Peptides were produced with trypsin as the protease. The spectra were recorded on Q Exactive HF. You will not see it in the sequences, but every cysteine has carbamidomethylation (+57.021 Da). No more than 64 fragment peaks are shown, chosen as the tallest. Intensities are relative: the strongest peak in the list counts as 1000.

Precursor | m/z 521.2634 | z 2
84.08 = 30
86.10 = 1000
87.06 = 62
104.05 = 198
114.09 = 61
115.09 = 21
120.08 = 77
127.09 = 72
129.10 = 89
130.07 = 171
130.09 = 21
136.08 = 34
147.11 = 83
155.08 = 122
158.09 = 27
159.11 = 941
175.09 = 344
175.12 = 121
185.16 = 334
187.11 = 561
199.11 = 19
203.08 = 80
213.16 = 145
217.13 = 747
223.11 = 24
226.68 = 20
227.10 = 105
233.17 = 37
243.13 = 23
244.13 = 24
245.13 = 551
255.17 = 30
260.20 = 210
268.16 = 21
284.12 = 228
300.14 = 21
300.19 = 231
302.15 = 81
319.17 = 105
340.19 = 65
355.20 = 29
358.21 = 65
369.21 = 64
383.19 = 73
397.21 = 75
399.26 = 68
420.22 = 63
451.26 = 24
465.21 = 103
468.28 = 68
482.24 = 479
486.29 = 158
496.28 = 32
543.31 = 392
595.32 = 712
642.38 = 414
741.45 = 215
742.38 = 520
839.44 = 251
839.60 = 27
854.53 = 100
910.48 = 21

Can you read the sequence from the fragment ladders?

The neutral mass is 1040.512 Da for the 2+ precursor at m/z 521.2634.

y series read C-terminus first; origin at water plus a proton (19.018):
y1 175.12: +156.10 = R
y3 319.17: +144.05 = a gap (could be G + S, in either order)
y4 482.24: +163.07 = Y
y5 595.32: +113.08 = L/I
y6 742.38: +147.06 = F
y7 839.44: +97.06 = P
y8 910.48: +71.04 = A
The last y ion falls 131.04 short of MH+, which corresponds to M

b ions read from the N-terminal end; the starting point is a proton (1.007):
b2 203.08: +202.07 = a gap (could be A + M, or D + S, in either order)
b3 300.14: +97.06 = P

These singly charged ions give only part of the sequence: MAPFLY[144.05 Da]R. I and L are not distinguished.

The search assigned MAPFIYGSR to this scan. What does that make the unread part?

GS weighs 144.053, for the gap of 144.05.
Calculated mass 1040.511 Da; observed 1040.512 Da.

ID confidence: near certain, 99%
Identified fragments: 86.10 (Imm-L/I) | 104.05 (Imm-M) | 120.08 (Imm-F) | 136.08 (Imm-Y) | 158.09 (y1-NH3) | 175.09 (a2) | 175.12 (y1) | 203.08 (b2) | 217.13 (PF-CO internal) | 245.13 (PF internal) | 300.14 (b3) | 302.15 (y3-NH3) | 319.17 (y3) | 358.21 (PFI internal) | 420.22 (y7++) | 465.21 (y4-NH3) | 482.24 (y4) | 595.32 (y5) | 742.38 (y6) | 839.44 (y7) | 910.48 (y8)
Another precursor seems to contribute: SVIVVGPELK (2+, m/z 520.82): 147.11 (y1) | 187.11 (b2) | 260.20 (y2) | 300.19 (b3) | 399.26 (b4) | 486.29 (y4) | 543.31 (y5) | 642.38 (y6) | 741.45 (y7) | 854.53 (y8)